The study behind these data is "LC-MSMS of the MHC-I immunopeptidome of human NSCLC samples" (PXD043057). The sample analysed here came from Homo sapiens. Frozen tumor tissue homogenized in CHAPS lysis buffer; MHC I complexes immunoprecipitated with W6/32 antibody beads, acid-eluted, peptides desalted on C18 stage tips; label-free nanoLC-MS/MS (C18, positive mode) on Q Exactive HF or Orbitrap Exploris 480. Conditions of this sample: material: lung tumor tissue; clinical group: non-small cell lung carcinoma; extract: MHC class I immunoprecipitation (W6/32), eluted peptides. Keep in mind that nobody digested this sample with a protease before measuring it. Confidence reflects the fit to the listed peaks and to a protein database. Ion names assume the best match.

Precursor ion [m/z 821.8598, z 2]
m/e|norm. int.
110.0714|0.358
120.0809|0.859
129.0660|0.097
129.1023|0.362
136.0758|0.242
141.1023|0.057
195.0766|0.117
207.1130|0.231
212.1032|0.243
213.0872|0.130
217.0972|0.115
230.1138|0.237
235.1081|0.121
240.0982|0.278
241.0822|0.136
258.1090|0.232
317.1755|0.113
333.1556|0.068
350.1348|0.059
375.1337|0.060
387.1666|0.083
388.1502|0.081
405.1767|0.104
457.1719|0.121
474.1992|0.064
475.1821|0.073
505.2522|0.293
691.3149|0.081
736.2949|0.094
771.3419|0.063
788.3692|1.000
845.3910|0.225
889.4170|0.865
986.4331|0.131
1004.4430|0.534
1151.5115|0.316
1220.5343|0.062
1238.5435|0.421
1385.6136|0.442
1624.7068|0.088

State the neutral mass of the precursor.
(m/z − 1.00728) × 2 = 1641.705 Da.

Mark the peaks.
120.0809 = immonium F; 207.1130 = int FS-CO; 217.0972 = int FS-H2O; 230.1138 = a2; 235.1081 = int FS; 240.0982 = b2-H2O; 241.0822 = b2-NH3; 258.1090 = b2; 350.1348 = int SFD; 387.1666 = b3-H2O; 388.1502 = b3-NH3; 405.1767 = b3; 474.1992 = b4-H2O; 475.1821 = b4-NH3; 505.2522 = y4; 691.3149 = y6; 736.2949 = b6-H2O; 771.3419 = y7-NH3; 788.3692 = y7; 889.4170 = y8; 986.4331 = y9-H2O; 1004.4430 = y9; 1151.5115 = y10; 1220.5343 = y11-H2O; 1238.5435 = y11; 1385.6136 = y12

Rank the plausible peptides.
#1 QEFSFDTPADRSGW: 99%

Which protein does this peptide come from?
Protein SCAF11 (SCAF11, Q99590), residues 1129 to 1142.

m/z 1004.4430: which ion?
The peak at m/z 1004.4430 is y9: the last 9 residues (DTPADRSGW), charge 1+.

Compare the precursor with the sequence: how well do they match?
Calculation gives m/z 821.8603, hence an error of -0.5 ppm.